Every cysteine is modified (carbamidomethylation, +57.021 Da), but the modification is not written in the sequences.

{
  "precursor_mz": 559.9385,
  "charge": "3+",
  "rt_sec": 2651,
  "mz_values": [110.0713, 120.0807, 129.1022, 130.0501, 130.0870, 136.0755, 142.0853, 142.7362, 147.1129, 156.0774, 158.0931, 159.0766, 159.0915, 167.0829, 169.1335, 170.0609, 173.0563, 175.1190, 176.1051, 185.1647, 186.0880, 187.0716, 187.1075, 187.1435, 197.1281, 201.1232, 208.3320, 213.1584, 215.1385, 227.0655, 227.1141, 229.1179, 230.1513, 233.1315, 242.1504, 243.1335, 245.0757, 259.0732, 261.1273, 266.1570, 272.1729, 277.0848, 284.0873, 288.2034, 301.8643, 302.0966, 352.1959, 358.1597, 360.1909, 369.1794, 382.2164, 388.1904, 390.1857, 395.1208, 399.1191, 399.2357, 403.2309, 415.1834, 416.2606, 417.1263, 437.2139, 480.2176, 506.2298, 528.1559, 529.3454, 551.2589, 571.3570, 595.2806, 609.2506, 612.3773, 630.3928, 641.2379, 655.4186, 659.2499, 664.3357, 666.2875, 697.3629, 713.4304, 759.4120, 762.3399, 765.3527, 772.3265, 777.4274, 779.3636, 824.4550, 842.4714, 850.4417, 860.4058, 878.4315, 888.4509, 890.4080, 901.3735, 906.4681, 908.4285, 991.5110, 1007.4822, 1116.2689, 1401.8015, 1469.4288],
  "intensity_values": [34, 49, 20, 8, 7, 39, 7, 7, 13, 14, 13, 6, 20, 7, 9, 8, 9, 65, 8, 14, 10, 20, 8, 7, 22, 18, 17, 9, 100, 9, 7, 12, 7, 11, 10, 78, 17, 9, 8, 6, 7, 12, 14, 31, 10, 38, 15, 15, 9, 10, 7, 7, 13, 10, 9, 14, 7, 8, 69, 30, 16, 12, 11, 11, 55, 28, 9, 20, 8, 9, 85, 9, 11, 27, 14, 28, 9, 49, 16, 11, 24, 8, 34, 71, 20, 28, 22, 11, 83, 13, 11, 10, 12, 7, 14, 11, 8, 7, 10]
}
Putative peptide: LEN(deam)GEDLEM(ox)TIQLR
Assignment confidence: firm
Formula: C69H116N18O28S
Theoretical neutral mass: 1676.7927 Da
Share of listed intensity explained: 43%
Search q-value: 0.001
Residues whose order the peaks leave open: L1-E2, E5-D6
Explained peaks: 215.1385 a2; 630.3928 y5; 243.1335 b2; 416.2606 y3; 175.1190 y1; 529.3454 y4; 713.4304 y6-CH4SO; 302.0966 int. EN(deam)G; 777.4274 y6; 288.2034 y2; 417.1263 int. N(deam)GED; 842.4714 y7-CH4SO; 659.2499 b6; 759.4120 y6-H2O; 358.1597 b3; 399.2357 y3-NH3; 284.0873 int. EN(deam)G-H2O; 888.4509 y7-H2O; 158.0931 y1-NH3; 906.4681 y7; 901.3735 b8; 612.3773 y5-H2O; 641.2379 b6-H2O; 772.3265 b7; 415.1834 b4

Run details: Proteolysis was carried out with trypsin. Setup: Q Exactive, HCD.